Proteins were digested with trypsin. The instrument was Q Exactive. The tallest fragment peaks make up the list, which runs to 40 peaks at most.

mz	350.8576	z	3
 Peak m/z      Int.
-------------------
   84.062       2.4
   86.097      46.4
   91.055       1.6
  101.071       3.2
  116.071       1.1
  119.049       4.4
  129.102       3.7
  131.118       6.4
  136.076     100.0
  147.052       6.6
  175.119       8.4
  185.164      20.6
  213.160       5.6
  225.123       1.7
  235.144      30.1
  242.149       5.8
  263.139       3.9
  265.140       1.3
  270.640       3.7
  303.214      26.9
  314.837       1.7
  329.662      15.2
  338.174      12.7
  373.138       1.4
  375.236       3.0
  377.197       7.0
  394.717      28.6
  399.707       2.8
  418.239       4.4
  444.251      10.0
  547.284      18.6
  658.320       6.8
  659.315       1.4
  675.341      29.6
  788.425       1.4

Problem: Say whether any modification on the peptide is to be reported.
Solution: No modification to report.

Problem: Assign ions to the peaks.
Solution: 175.119 y1; 303.214 y2; 418.239 y3; 547.284 y4; 675.341 y5; 338.174 y5^2; 788.425 y6; 394.717 y6^2; 444.251 y7^2; 263.139 b2; 265.140 y4-H2O^2; 658.320 y5-NH3; 329.662 y5-NH3^2; 235.144 a2; 185.164 int(VI-CO); 213.160 int(VI); 242.149 int(IQ); 373.138 int(QED); 86.097 immonium L/I; 101.071 immonium Q; 136.076 immonium Y

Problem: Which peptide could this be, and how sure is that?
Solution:
1. YVIQEDKR (0.99)

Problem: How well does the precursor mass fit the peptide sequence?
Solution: A theoretical m/z of 350.8575 puts the error at +0.4 ppm.

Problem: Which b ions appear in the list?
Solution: b2.